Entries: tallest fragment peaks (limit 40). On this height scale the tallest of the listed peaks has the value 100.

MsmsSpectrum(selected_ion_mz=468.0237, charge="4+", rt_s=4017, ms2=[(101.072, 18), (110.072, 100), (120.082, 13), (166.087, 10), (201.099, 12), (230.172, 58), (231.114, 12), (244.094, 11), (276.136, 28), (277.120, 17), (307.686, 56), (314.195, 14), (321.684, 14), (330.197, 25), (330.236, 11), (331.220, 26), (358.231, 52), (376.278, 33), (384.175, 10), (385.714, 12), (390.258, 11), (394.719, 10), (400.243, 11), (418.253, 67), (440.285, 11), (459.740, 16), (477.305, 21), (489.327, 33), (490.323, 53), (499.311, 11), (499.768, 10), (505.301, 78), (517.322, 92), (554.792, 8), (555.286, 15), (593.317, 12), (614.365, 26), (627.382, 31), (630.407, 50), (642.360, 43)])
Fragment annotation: imm(Q) (101.072), imm(H) (110.072), whole tag (230.172), int(QD) (244.094), y3²⁺ (314.195), b1 (331.220), y1 (376.278), a2 (390.258), b2-H2O (400.243), b2 (418.253), a3 (489.327), y2 (490.323), b3-H2O (499.311), y6²⁺ (499.768), b3 (517.322), y7-H2O²⁺ (554.792), y7-NH3²⁺ (555.286), y3 (627.382), b4 (630.407)
Best candidate: [TMT6plex]-TSVLLQDQQHNK[TMT6plex], secure, 99%
PTMs: a TMT 6/10/11-plex tag on the N-terminus and a TMT 6/10/11-plex tag on K12
Molecular formula: C75[13C]8H139N21[15N]2O25
Monoisotopic mass: 1868.0522 Da
Error: +7.2 ppm
Intensity explained: 57%
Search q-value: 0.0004
Source protein: Histone deacetylase superfamily (Dhaf_2733, B8FWE7)
Protein positions: 417-428
Protein's organism: Desulfitobacterium hafniense
Neutral mass: 1868.066 Da
Stretches of unproven order: L5-Q6, D7-Q9

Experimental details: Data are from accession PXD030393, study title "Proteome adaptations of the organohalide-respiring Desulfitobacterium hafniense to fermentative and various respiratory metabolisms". organism=Desulfitobacterium hafniense DCB-2. Sample details: strain: DCB-2; material: cells; extract: OFF-Gel peptide fraction; fraction: 09. The proteins were cleaved with trypsin. Fragmentation was carried out by HCD, with Orbitrap Fusion Lumos as the instrument.